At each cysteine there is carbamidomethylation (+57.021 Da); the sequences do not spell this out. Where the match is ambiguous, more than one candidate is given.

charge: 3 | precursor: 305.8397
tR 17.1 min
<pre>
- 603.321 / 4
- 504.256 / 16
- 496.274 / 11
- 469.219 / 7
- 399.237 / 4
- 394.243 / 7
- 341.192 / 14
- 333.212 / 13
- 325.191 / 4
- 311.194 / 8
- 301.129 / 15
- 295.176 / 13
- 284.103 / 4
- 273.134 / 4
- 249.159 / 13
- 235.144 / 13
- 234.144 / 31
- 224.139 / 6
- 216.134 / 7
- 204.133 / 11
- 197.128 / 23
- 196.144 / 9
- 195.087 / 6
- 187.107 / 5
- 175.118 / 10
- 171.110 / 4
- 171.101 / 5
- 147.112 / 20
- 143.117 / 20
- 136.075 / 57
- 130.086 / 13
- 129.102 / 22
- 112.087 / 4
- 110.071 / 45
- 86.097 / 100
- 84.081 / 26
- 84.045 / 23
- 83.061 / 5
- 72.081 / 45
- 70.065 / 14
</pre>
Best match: QLAVYHGK
How sure: 99%
Modifications: none
Explained intensity: 69%
Cleavages seen: 5 of 7
Residues the ladder does not order: Q1-A3
Fragment annotation: y1 = 147.112, y2 = 204.133, y3 = 341.192, y3^2+ = 171.101, y4 = 504.256, y5 = 603.321, y1-H2O = 129.102, y1-NH3 = 130.086, y2-NH3 = 187.107, b2-H2O = 224.139, b3-H2O = 295.176, b4-H2O = 394.243, int HG = 195.087, int YH-CO = 273.134, int YH = 301.129, immonium V = 72.081, immonium Q-NH3 = 84.045, immonium K-NH3 = 84.081, immonium L/I = 86.097, immonium H = 110.071, immonium Y = 136.075

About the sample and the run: Sample: Mytilus edulis. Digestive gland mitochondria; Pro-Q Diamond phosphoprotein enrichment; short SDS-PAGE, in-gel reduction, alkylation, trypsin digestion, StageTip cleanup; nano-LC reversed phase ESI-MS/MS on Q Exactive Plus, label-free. The sample: material: digestive gland mitochondria; extract: phosphoprotein enrichment; treatment: normoxic control. The digesting enzyme was trypsin.